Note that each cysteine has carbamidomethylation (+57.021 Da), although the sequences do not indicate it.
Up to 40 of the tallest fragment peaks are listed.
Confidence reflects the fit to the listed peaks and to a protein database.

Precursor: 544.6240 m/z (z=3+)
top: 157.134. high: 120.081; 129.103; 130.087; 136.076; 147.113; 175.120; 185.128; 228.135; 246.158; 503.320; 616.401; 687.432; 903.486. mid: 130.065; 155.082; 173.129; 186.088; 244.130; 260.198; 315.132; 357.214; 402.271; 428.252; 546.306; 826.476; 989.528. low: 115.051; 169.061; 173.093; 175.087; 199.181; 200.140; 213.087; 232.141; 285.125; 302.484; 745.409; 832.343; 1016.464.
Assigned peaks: 147.11 [y1 +K], 260.20 [y2 +I], 402.27 [y4 +AA], 503.32 [y5 +T], 616.40 [y6 +I], 687.43 [y7 +A], 115.05 [b2 +GG], 832.34 [b8], 1016.46 [b10 +LA], 129.10 [y1-H2O], 130.09 [y1-NH3], 244.13 [internal TAA], 357.21 [internal AITA]
Proposed sequence: GGPGMREM(ox)LAITAAIK - 65%; alternatively GGPGM(ox)REMLAITAAIK - 30%
Observed mass: 1630.850 Da

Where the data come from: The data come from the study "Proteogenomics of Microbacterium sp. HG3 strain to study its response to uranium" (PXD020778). The sample originates from Microbacterium sp. Cleaved with trypsin. Recorded on Q Exactive HF.